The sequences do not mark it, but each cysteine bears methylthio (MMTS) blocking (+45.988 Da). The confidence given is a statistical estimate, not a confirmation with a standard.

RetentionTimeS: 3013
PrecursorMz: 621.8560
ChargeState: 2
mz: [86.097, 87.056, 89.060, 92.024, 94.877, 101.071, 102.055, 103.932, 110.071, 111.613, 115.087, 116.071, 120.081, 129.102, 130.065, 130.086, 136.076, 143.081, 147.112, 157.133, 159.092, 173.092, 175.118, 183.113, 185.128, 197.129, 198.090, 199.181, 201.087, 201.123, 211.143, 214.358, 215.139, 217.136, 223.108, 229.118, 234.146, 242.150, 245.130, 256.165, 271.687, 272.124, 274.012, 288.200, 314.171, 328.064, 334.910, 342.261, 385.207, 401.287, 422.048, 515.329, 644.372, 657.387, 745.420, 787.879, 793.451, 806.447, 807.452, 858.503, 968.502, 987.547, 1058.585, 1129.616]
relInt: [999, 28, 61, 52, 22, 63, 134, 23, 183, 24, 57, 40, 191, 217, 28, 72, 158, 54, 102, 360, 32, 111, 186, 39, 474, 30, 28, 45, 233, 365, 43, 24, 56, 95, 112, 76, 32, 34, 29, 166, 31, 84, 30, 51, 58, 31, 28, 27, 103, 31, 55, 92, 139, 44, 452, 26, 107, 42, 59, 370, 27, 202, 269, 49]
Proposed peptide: LAAELTENLLR 99%
Molecular formula: C54H95N15O18; Theoretical neutral mass: 1241.6980 Da; Precursor error: -0.4 ppm; Matched intensity: 64%; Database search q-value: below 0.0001; Source protein: Uncharacterized abhydrolase domain-containing protein DDB_G0269086-like isoform X1 (LOC103514494, A0A1S4EHR3); Location: 339-349; Observed mass: 1241.697 Da; Order taken from the database: none
Peak identities: 86.097 is imm. L/I | 185.128 is b2 | 745.420 is y6 | 858.503 is y7 | 157.133 is a2 | 1058.585 is y9 | 201.087 is internal-AE | 987.547 is y8 | 175.118 is y1 | 256.165 is b3 | 644.372 is y5 | 102.055 is imm. E | 173.092 is internal-AE-CO | 385.207 is b4 | 515.329 is y4 | 272.124 is internal-AAE | 314.171 is internal-AEL | 115.087 is internal-AA-CO | 215.139 is internal-LT | 143.081 is internal-AA | 288.200 is y2 | 1129.616 is y10 | 401.287 is y3 | 197.129 is internal-LT-H2O | 87.056 is imm. N

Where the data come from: Species sampled: Diaphorina citri. Peptides were generated by digestion with trypsin. Measured on Q Exactive.